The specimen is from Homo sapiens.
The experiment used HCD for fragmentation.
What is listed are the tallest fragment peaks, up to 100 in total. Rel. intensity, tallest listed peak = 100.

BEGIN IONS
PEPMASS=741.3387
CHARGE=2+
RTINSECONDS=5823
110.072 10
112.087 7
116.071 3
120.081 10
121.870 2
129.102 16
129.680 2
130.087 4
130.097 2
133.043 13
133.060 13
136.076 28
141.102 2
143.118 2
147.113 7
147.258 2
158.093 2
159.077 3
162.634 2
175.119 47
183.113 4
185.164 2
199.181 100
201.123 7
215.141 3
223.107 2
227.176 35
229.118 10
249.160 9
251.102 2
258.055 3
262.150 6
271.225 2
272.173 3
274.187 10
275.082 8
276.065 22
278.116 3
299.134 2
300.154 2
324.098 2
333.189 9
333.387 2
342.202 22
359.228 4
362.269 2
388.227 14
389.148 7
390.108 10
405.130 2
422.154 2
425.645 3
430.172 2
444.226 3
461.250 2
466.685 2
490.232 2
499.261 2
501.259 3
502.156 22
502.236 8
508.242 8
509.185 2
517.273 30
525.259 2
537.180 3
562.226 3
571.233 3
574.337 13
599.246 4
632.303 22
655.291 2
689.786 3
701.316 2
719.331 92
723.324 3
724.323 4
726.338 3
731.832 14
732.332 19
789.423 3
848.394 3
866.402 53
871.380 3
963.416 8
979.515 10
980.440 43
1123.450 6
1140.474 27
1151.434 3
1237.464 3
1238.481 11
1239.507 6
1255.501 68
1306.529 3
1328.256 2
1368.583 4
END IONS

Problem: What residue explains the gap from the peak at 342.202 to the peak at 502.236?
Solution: The gap equals 160.034 and corresponds to cysteine (C) with carbamidomethylation, which has a residue mass of 160.031.

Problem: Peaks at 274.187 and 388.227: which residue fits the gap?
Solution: Gap 114.040: asparagine (N), residue mass 114.043.

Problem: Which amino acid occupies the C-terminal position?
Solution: R, arginine.

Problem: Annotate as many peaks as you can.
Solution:
immonium R-NH3: 112.09
immonium F: 120.08
immonium C(cam): 133.04
y1-NH3: 158.09
y1: 175.12
a2: 199.18
int(LD-CO): 201.12
b2: 227.18
int(LD): 229.12
y2: 274.19
int(C(cam)N): 275.08
int(DC(cam)): 276.07
b3: 342.20
y3: 388.23
int(LDC(cam)): 389.15
int(DC(cam)N): 390.11
y4-H2O: 499.26
b4: 502.24
y4: 517.27
int(DC(cam)NF): 537.18
y9-NH3 2+: 562.23
b5-NH3: 599.25
y5: 632.30
y6-H2O: 701.32
y6: 719.33
p-H2O 2+: 732.33
y7-H2O: 848.39
y7: 866.40
y8-NH3: 963.42
y8: 980.44
y9-NH3: 1123.45
y9: 1140.47
y10-NH3: 1238.48
y10: 1255.50
y11: 1368.58

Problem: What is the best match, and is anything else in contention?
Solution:
1) LLDC(cam)NFSDENVR, 99%

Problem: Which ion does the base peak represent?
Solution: m/z 199.181 = a2; the first 2 residues (LL), charge 1+, minus CO.

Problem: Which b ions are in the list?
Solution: b2, b3 and b4.

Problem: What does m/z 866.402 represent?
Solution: The annotation at m/z 866.402 is y7, which stands for the last 7 residues (FSDENVR), charge 1+.

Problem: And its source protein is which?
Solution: Phosphatidylinositol 4,5-bisphosphate 3-kinase catalytic subunit gamma isoform (PIK3CG, P48736), residues 630 to 641.